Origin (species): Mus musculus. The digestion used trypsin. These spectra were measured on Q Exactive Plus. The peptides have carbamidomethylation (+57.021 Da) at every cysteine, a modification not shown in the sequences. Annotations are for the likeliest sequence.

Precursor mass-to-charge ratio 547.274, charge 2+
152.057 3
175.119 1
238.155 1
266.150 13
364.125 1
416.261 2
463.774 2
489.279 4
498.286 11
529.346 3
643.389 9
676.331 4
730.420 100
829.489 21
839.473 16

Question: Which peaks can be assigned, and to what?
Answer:
y1 +R	175.12
y3 +QL	416.26
y4 +L	529.35
y5 +N	643.39
y6 +S	730.42
y7 +V	829.49
y8(2+) +P	463.77
b3 +S(+79.97)PV	364.13
b3-98	266.15
prec-98(2+)	498.29

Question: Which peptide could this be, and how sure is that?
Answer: S(+79.97)PVSNLQLR
How sure: very high
Close rivals: none in contention